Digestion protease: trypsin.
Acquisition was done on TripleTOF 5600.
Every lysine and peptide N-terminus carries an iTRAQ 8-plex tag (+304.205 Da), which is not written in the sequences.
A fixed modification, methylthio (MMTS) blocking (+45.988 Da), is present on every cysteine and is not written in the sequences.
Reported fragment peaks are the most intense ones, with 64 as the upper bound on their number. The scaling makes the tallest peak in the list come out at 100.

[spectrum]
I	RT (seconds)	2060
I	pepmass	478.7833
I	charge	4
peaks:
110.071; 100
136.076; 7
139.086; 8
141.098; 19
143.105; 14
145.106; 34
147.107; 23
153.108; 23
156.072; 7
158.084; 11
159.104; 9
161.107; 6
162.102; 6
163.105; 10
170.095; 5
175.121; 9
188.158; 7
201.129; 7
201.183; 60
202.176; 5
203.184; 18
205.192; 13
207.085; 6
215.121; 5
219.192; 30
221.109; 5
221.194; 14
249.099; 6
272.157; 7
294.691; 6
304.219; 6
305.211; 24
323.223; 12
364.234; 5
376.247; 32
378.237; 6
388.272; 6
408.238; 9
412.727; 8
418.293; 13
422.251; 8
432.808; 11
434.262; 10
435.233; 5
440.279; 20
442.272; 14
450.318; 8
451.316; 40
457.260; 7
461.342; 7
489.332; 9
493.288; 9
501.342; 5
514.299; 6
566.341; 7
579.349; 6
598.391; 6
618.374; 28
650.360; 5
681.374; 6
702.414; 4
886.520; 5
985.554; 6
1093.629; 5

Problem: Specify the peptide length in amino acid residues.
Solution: The peptide is 12 residues long.

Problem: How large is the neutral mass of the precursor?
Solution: It is 1911.104 Da, since (m/z − 1.00728) × 4 gives that value.

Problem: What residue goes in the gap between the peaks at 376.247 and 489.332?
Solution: The residue matching the gap of 113.085 is leucine or isoleucine (L/I), residue mass 113.084.

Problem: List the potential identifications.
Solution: ALEHSALAINHK 0.90

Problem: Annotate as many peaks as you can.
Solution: imm H 110.071 | y2++ 294.691 | cleaved tag 305.211 | b1 376.247 | b5-H2O++ 412.727 | y1 451.316 | a2 461.342 | b2 489.332 | y8++ 579.349 | b3 618.374 | y3 702.414

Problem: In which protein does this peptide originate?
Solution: CTP synthase 1 (CTPS1, P17812), residues 320 to 331; the same sequence is also encoded elsewhere (other genes: 1).

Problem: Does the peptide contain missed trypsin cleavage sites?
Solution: No site was missed.